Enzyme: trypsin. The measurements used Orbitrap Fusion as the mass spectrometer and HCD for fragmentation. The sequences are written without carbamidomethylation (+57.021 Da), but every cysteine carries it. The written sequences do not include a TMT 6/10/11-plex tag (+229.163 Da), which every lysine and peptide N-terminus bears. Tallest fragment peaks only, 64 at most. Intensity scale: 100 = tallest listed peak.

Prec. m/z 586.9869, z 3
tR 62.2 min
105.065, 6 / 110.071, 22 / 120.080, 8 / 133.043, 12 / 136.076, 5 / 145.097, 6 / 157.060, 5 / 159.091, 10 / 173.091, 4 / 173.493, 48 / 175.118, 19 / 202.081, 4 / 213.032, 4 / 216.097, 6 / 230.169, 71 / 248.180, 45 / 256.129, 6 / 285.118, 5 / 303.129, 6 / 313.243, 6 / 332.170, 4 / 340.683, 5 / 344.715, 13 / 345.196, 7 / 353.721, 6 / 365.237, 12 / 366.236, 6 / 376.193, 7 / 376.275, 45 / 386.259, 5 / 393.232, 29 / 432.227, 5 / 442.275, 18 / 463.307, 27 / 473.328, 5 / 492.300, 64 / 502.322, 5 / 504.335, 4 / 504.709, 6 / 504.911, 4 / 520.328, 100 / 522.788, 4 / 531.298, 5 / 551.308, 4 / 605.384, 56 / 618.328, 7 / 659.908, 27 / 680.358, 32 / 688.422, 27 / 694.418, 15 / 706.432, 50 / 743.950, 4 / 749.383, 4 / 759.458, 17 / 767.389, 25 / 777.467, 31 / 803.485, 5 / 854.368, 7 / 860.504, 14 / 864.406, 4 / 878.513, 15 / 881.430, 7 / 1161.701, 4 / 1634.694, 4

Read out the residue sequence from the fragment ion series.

With m/z 586.9869 and charge 3+, the precursor has a neutral mass of 1757.939 Da.

y series read C-terminus first; origin at water plus a proton (19.018):
y1 376.275: +357.257 = K(+229.16)
y2 463.307: +87.032 = S
y3 520.328: +57.021 = G
y4 680.358: +160.030 = C(+57.02)
y5 767.389: +87.031 = S
y6 881.430: +114.041 = N
What is left from the last y ion to MH+: 877.52 = a stretch that the mass alone does not identify

We read the b series from the N-terminus, starting from a proton (1.007):
b1 393.232: +392.225 = Y with the terminal +229.16
b2 492.300: +99.068 = V
b3 605.384: +113.084 = L/I
b4 706.432: +101.048 = T
b5 777.467: +71.035 = A
b6 878.513: +101.046 = T

The matched sequence, YVITATNSCGSK, has a theoretical mass of 1757.939 Da. Telling L from I takes more than these masses.

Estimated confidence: 99%
What each peak is: [(376.275, "y1"), (463.307, "y2"), (520.328, "y3"), (680.358, "y4"), (340.683, "y4(2+)"), (767.389, "y5"), (881.430, "y6"), (393.232, "b1"), (492.300, "b2"), (605.384, "b3"), (706.432, "b4"), (777.467, "b5"), (878.513, "b6"), (502.322, "y3-18"), (332.170, "y4-17(2+)"), (749.383, "y5-18"), (864.406, "y6-17"), (688.422, "b4-18"), (759.458, "b5-18"), (860.504, "b6-18"), (365.237, "a1"), (145.097, "int(TA-28)"), (173.091, "int(TA)"), (202.081, "int(NS)"), (216.097, "int(TN)"), (285.118, "int(TNS-18)"), (303.129, "int(TNS)"), (133.043, "immonium C(cam)"), (136.076, "immonium Y"), (230.169, "cleaved tag")]